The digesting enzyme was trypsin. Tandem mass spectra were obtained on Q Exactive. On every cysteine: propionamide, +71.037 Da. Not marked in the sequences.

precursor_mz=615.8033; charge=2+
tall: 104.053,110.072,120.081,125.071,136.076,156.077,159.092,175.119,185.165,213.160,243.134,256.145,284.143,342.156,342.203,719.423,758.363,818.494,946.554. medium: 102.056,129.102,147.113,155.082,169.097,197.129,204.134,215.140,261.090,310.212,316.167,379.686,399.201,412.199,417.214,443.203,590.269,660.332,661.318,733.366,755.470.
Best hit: VLEMPAFTWH (very strong, 99%)
Elemental formula: C59H83N13O14S
Precursor error: +1.4 ppm
Backbone bonds with an ion: 7 of 9
Measured neutral mass: 1229.592 Da
Peptide ends: one end was not made by the enzyme
Order not fixed by the main ion series: V1-L2, P5-A6
Fragment matches: {"a2": 185.17, "b2": 213.16, "imm(F)": 120.08, "b3": 342.20, "y1": 156.08, "y6": 758.36, "y2": 342.16, "imm(W)": 159.09, "internal LE": 243.13, "imm(H)": 110.07, "imm(M)": 104.05, "y3": 443.20, "internal PAFT": 417.21, "internal LE-CO": 215.14, "internal PA": 169.10, "y6++": 379.69, "imm(E)": 102.06, "internal PAF": 316.17, "y4": 590.27, "internal EM": 261.09}